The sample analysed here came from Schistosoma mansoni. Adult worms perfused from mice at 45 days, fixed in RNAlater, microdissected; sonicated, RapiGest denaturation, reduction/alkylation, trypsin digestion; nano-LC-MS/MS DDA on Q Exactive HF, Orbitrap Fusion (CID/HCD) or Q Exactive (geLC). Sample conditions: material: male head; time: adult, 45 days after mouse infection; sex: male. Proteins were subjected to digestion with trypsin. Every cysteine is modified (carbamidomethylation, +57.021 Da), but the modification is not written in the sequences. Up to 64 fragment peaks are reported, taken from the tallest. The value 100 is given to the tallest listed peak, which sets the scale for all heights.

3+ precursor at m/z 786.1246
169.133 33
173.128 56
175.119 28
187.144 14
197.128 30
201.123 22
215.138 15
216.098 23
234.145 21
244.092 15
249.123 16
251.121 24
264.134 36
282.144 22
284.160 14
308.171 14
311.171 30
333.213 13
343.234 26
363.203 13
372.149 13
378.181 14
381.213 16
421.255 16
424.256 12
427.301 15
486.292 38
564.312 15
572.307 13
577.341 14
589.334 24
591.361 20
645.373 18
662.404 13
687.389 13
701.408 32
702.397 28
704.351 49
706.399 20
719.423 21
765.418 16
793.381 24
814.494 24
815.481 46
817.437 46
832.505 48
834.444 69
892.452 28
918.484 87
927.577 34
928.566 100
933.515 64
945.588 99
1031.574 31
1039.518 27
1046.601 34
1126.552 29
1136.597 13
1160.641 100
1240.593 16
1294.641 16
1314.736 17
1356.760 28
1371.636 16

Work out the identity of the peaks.
187.144 int LT-CO, 197.128 int LT-H2O, 215.138 int LT, 216.098 int DQ-CO, 234.145 y2, 244.092 int DQ, 264.134 int PPS-H2O, 282.144 int PPS, 284.160 int PSV, 308.171 int GIH, 333.213 y3, 372.149 int DQQ, 381.213 int PPSV, 421.255 int LGIH, 572.307 y5-NH3, 589.334 y5, 645.373 b6-NH3, 662.404 b6, 701.408 b7-H2O, 702.397 b7-NH3, 704.351 y6, 706.399 y13++, 719.423 b7, 814.494 b8-H2O, 815.481 b8-NH3, 817.437 y7, 832.505 b8, 918.484 y8, 927.577 b9-H2O, 928.566 b9-NH3, 945.588 b9, 1031.574 y9, 1314.736 y12

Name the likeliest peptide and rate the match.
1) QLLGIHGLLPPSVLTLDQQVSK (confidence 99%)